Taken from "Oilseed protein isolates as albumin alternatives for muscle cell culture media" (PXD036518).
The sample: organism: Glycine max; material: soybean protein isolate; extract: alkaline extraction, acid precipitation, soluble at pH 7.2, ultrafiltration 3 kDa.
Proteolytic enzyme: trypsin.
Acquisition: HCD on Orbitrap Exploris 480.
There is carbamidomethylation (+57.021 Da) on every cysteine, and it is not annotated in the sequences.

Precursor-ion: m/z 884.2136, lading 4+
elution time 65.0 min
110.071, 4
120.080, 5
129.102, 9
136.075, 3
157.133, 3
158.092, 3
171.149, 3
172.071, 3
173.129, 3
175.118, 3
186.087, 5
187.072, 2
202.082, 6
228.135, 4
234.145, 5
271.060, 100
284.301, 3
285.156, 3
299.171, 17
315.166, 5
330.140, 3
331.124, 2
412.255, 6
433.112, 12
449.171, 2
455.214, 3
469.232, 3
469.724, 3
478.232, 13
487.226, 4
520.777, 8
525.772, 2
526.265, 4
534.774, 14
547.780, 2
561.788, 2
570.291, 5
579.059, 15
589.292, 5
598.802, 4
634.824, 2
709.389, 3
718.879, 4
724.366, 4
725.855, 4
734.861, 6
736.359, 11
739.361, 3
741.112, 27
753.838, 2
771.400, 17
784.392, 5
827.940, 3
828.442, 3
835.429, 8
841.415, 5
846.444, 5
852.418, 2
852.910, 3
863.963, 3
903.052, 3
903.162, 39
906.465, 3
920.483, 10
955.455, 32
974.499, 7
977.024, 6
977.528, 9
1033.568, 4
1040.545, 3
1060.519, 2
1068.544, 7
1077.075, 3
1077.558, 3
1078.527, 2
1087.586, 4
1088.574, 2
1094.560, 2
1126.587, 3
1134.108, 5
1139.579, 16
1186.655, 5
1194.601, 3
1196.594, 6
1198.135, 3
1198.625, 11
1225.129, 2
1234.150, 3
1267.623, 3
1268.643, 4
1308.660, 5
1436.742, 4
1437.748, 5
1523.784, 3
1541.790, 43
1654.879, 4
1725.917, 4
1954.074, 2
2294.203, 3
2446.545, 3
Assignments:
y2 +KS	234.15
y6	709.39
y7 +H	846.44
y8 +Q	974.50
y9 +I	1087.59
y10 +V	1186.66
y13 +PEE	1541.79
y13++	771.40
y14 +L	1654.88
y14++	827.94
y15 +A	1725.92
y16++ +N	920.48
y17++ +L	977.02
y18++ +L	1033.57
y19++ +S	1077.08
y20++ +N	1134.11
y22++ +GA	1198.14
b3 +TND	331.12
b4 +R	487.23
b7 +PSI	784.39
b8 +G	841.42
b9 +N	955.46
b9++	478.23
b10 +L	1068.54
b10++	534.77
b11 +A	1139.58
b11++	570.29
b12 +G	1196.59
b12++	598.80
b13 +A	1267.62
b15++ +NS	734.86
y7-H2O	828.44
y13-H2O	1523.78
y23-NH3++	1225.13
b9-H2O++	469.23
b9-NH3++	469.72
b10-H2O++	525.77
b10-NH3++	526.27
b15-H2O++	725.86
a10	1040.55
internal AN-CO	158.09
internal GN	172.07
internal AN	186.09
internal NS	202.08
internal NL	228.14
internal IGN	285.16
internal NLA	299.17
internal NSL	315.17
internal GANS	330.14
internal LLNA	412.26
internal PEEV	455.21
Imm-H	110.07
Imm-F	120.08
y17++ 13C	977.53
Peptide candidates:
  TNDRPSIGNLAGANSLLNALPEEVIQHTFNLKS (secure)
Formula: C153H249N45O51
Mass error: -0.6 ppm
Intensity explained: 50%
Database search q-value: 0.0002
Precursor neutral mass: 3532.825 Da
Termini: one end was not made by the enzyme